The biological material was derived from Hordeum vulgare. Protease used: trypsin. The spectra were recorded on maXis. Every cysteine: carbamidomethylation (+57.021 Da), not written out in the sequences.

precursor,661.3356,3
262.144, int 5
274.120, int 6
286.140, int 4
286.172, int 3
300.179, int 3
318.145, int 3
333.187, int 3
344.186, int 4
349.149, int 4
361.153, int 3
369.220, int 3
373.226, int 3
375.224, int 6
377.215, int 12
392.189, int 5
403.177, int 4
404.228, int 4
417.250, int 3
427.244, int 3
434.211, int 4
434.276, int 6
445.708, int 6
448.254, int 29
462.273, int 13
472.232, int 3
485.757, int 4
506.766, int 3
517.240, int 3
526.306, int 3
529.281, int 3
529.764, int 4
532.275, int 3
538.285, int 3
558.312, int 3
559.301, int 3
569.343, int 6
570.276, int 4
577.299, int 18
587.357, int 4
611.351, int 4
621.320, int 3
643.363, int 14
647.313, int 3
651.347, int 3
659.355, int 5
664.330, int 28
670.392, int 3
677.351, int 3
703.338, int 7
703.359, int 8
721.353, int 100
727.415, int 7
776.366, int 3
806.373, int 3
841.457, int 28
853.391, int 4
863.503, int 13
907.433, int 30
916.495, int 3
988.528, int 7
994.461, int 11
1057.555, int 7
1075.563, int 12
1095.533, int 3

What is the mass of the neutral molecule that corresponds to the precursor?
1980.985 Da [(m/z − 1.00728) × 3].

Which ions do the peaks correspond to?
377.215 y3, 448.254 y4, 577.299 y5, 664.330 y6, 721.353 y7, 907.433 y8, 994.461 y9, 569.343 b5, 670.392 b6, 727.415 b7, 841.457 b8, 988.528 b9, 1075.563 b10, 538.285 b10++, 703.338 y7-H2O, 445.708 y8-NH3++, 485.757 b9-H2O++, 1057.555 b10-H2O, 529.281 b10-H2O++, 529.764 b10-NH3++, 274.120 SW internal

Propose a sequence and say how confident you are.
ALRLDTGNFSWGSEATTR
How sure: firm

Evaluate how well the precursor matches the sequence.
The computed m/z is 661.3291; the error is therefore +9.9 ppm.

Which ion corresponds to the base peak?
Identity of m/z 721.353: y7 - the last 7 residues (GSEATTR), charge 1+.

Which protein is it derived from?
40S ribosomal protein S8 (F2D483), residues 58 to 75.